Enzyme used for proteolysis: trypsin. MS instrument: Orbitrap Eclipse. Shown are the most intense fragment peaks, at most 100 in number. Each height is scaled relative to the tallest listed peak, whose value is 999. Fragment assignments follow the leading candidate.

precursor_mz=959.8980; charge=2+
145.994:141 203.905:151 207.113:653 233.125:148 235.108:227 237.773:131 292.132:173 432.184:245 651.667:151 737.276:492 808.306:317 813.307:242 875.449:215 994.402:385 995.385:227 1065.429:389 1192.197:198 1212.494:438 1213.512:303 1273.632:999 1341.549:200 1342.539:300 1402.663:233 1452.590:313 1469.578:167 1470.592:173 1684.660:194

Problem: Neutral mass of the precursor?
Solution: Applying (m/z − 1.00728) × 2 yields 1917.781 Da.

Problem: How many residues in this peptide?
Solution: 17 residues long.

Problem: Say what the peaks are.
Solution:
737.276  y6
808.306  y7 +A
994.402  y8 +W
1065.429  y9 +A
1212.494  y10 +F
1341.549  y11 +E
1469.578  y12 +Q
1684.660  y15 +GSA
235.108  b2 +SF
292.132  b3 +G
1452.590  y12-NH3
432.184  b5-H2O
207.113  a2
1470.592  y12 13C

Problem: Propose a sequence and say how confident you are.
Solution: {"SFGSAQEFAWAHDSSEY": "confident"}